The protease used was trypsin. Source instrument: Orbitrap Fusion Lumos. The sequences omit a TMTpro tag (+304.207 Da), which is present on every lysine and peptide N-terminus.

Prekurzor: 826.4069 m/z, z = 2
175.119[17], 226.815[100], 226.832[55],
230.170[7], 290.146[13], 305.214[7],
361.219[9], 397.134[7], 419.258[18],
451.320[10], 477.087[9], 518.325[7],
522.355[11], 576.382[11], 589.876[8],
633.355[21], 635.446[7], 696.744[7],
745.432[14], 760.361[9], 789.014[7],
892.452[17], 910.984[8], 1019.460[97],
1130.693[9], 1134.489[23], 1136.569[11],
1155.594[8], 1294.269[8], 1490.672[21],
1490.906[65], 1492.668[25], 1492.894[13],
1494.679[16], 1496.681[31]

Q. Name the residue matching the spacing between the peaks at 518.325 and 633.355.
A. The gap amounts to 115.030; the matching residue is asparagine (N) with deamidation at residue mass 115.027.

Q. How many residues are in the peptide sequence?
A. The peptide is 12 residues long.

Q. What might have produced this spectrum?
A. NVN[Deamidated]GAMPFPEDR
Conf.: 99%

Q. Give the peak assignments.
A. y1 175.119 | y2 290.146 | y6 760.361 | y9 1019.460 | y10 1134.489 | b1 419.258 | b2 518.325 | b3 633.355 | b6 892.452 | b8 1136.569 | tag ion 305.214